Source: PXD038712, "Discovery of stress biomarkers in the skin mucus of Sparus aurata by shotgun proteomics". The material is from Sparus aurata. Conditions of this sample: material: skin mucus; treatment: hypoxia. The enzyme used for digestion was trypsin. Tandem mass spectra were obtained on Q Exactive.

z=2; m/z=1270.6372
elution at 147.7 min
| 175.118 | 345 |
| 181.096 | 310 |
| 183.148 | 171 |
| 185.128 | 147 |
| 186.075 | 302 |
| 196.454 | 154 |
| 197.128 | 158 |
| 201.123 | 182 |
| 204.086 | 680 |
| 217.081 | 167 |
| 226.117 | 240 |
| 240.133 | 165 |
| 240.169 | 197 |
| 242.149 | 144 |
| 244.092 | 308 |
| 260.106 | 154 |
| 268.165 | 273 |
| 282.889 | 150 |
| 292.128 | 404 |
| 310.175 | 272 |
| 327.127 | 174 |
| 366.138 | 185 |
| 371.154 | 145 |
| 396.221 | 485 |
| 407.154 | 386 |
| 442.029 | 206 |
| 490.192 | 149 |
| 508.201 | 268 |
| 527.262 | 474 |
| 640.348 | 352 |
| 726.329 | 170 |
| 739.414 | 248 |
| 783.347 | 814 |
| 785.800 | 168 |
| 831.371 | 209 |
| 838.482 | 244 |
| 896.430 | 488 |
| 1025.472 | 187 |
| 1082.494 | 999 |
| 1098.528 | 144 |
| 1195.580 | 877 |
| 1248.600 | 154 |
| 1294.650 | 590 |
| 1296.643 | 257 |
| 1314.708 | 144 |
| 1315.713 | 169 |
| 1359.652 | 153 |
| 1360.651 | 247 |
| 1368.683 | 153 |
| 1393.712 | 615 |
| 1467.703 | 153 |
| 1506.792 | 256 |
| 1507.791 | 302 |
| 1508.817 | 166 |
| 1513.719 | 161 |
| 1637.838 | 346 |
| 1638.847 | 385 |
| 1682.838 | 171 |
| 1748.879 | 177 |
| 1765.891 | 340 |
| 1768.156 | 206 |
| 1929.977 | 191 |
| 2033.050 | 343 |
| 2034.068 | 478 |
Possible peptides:
  YQDTPGIQMIVVLGEIGGTEEYK, 0.99
Elemental formula: C113H178N26O38S
Calculated monoisotopic mass: 2539.2516 Da
Mass error: +3.2 ppm
Backbone bonds with an ion: 15 of 22
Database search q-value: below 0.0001
From protein: ATP-citrate synthase (ACLY, A0A671Y249)
Location: 725-747
Order not fixed by the main ion series: Y1-Q2, P5-I7, G18-E21, Y22-K23
Peak labels:
| 175.118 | 345 | = n/a
| 181.096 | 310 | = n/a
| 183.148 | 171 | = n/a
| 185.128 | 147 | = n/a
| 186.075 | 302 | = n/a
| 196.454 | 154 | = n/a
| 197.128 | 158 | = n/a
| 201.123 | 182 | = n/a
| 204.086 | 680 | = n/a
| 217.081 | 167 | = int(DT)
| 226.117 | 240 | = n/a
| 240.133 | 165 | = n/a
| 240.169 | 197 | = n/a
| 242.149 | 144 | = int(IQ)
| 244.092 | 308 | = int(QD)
| 260.106 | 154 | = int(QM)
| 268.165 | 273 | = int(PGI)
| 282.889 | 150 | = n/a
| 292.128 | 404 | = b2
| 310.175 | 272 | = y2
| 327.127 | 174 | = n/a
| 366.138 | 185 | = n/a
| 371.154 | 145 | = int(DTPG)
| 396.221 | 485 | = int(PGIQ)
| 407.154 | 386 | = b3
| 442.029 | 206 | = n/a
| 490.192 | 149 | = b4-H2O
| 508.201 | 268 | = b4
| 527.262 | 474 | = int(PGIQM)
| 640.348 | 352 | = int(PGIQMI)
| 726.329 | 170 | = y6
| 739.414 | 248 | = n/a
| 783.347 | 814 | = y7
| 785.800 | 168 | = n/a
| 831.371 | 209 | = n/a
| 838.482 | 244 | = n/a
| 896.430 | 488 | = y8
| 1025.472 | 187 | = y9
| 1082.494 | 999 | = y10
| 1098.528 | 144 | = n/a
| 1195.580 | 877 | = y11
| 1248.600 | 154 | = n/a
| 1294.650 | 590 | = y12
| 1296.643 | 257 | = n/a
| 1314.708 | 144 | = n/a
| 1315.713 | 169 | = n/a
| 1359.652 | 153 | = n/a
| 1360.651 | 247 | = n/a
| 1368.683 | 153 | = n/a
| 1393.712 | 615 | = y13
| 1467.703 | 153 | = n/a
| 1506.792 | 256 | = y14
| 1507.791 | 302 | = y14 isotope
| 1508.817 | 166 | = n/a
| 1513.719 | 161 | = n/a
| 1637.838 | 346 | = y15
| 1638.847 | 385 | = y15 isotope
| 1682.838 | 171 | = n/a
| 1748.879 | 177 | = y16-NH3
| 1765.891 | 340 | = y16
| 1768.156 | 206 | = n/a
| 1929.977 | 191 | = n/a
| 2033.050 | 343 | = y19
| 2034.068 | 478 | = y19 isotope